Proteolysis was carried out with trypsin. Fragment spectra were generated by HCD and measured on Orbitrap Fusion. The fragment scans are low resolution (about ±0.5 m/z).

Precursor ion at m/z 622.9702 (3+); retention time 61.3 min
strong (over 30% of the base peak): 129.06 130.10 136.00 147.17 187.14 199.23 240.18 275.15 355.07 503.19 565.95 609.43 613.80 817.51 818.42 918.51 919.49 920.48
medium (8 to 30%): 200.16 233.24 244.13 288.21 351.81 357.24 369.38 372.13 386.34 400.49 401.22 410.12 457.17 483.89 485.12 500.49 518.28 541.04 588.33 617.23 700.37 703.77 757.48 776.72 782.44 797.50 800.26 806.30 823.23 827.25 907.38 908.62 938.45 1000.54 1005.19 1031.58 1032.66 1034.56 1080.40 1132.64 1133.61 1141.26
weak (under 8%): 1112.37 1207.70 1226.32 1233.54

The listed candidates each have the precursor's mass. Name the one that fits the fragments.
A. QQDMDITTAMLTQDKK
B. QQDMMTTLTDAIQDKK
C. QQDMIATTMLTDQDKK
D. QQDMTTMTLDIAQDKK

B (QQDMMTTLTDAIQDKK).

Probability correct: 99%
Labelled peaks:
129.06: y1-H2O or b2++
147.17: y1
275.15: y2
351.81: y6++
372.13: b3
485.12: b4-H2O
503.19: b4
518.28: y4
806.30: y14++
817.51: y7
918.51: y8
919.49: y8 13C
1031.58: y9
1032.66: y9 13C
1132.64: y10
1133.61: y10 13C
1233.54: y11